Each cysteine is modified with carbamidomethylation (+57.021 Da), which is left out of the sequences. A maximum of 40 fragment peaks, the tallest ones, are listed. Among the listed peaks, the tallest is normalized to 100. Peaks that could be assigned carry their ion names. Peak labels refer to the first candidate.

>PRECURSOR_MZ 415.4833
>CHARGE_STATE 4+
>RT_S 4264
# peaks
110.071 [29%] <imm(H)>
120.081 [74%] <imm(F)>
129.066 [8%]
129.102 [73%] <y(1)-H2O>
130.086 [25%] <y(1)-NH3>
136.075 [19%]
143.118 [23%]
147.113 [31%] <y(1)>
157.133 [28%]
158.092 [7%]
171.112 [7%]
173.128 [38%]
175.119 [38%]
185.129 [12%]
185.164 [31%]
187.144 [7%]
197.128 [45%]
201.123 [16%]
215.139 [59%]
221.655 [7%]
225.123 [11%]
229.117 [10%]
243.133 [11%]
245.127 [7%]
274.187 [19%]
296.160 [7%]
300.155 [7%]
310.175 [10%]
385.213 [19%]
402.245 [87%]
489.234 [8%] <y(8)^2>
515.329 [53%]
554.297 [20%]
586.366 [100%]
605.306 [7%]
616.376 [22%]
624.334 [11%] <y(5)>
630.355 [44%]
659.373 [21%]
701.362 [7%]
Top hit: LKEVVLDTHTTQFK (weak)

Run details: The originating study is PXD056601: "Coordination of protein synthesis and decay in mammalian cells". The material is from Mus musculus. The proteins had been digested by trypsin. How were the spectra acquired? On Orbitrap Exploris 480, using HCD.